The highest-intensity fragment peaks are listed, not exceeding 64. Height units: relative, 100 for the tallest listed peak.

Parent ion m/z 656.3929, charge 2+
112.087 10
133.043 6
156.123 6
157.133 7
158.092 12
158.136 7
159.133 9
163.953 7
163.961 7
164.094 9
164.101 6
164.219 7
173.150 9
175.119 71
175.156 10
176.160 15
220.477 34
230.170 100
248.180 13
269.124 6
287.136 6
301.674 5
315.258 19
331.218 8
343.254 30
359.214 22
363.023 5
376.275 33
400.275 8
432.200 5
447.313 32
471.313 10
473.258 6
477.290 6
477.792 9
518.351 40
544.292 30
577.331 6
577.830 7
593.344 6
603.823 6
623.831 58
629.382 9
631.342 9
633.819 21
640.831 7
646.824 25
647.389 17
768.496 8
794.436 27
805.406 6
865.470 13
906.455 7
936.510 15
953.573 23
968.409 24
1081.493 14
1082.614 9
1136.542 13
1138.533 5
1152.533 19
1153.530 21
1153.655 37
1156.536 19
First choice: [TMT6plex]-EGGAIHAAK[TMT6plex] (0.99)
Molecular formula: C52[13C]8H100N14[15N]2O16 | Cleavages seen: 6 of 8 | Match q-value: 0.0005 | Organism: Oceanidesulfovibrio marinus | Observed mass: 1310.771 Da | Residues the ladder does not order: I5-H6
Identified fragments: 230.170 tag ion, 331.218 a1, 359.214 b1, 376.275 y1, 447.313 y2, 473.258 b3, 477.290 y8^2, 518.351 y3, 544.292 b4, 647.389 parent-H2O^2, 768.496 y5, 794.436 b6, 865.470 b7, 936.510 b8, 953.573 y8

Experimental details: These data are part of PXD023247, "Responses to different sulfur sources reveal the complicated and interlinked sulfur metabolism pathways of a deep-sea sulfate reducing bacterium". Derived from Oceanidesulfovibrio marinus. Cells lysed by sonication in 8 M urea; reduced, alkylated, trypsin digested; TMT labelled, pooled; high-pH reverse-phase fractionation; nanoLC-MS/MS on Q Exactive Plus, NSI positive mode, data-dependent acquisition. Sample conditions: run type: fraction series; strain: CS1; material: cells. Digestion: trypsin. Spectra were recorded on Q Exactive Plus using HCD fragmentation.